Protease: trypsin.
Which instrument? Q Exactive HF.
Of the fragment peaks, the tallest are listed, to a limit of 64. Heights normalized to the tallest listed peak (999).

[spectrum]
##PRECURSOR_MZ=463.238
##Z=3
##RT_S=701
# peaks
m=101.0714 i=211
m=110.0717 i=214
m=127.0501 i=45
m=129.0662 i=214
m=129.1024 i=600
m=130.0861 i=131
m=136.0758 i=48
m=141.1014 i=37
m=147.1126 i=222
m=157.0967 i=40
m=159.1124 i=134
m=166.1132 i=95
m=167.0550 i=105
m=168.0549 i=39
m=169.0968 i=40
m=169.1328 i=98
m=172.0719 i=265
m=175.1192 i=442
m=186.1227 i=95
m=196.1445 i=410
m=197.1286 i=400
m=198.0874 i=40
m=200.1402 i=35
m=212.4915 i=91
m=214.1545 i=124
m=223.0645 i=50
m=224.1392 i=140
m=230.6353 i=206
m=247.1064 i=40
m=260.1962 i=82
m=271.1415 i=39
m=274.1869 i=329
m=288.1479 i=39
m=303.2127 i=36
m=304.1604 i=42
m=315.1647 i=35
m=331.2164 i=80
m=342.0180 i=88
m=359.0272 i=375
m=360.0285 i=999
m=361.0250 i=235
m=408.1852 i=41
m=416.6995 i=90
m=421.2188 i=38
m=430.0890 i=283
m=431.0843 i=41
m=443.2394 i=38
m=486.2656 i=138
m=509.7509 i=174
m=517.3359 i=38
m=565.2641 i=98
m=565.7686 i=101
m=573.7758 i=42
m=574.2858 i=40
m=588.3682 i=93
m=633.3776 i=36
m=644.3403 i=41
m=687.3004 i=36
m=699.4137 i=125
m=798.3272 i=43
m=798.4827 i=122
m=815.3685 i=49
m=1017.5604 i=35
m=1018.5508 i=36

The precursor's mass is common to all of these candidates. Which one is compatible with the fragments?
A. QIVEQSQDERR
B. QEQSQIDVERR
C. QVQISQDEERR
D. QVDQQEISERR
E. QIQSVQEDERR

E, sequence QIQSVQEDERR. How many b and y ions match? 6 for A, 4 for B, 5 for C, 4 for D and 8 for E.

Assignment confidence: highly likely
Fragment ions:
a1	101.07
y2^2+	166.11
y1	175.12
a2	214.15
b2-H2O	224.14
y3^2+	230.64
y4^2+	288.15
QSV internal	315.16
y2	331.22
y6-NH3^2+	408.19
y6^2+	416.70
y3-NH3	443.24
y8^2+	509.75
y9-NH3^2+	565.26
y9-NH3^2+ 13C	565.77
y9^2+	573.78
y5-NH3	687.30
y6-NH3	815.37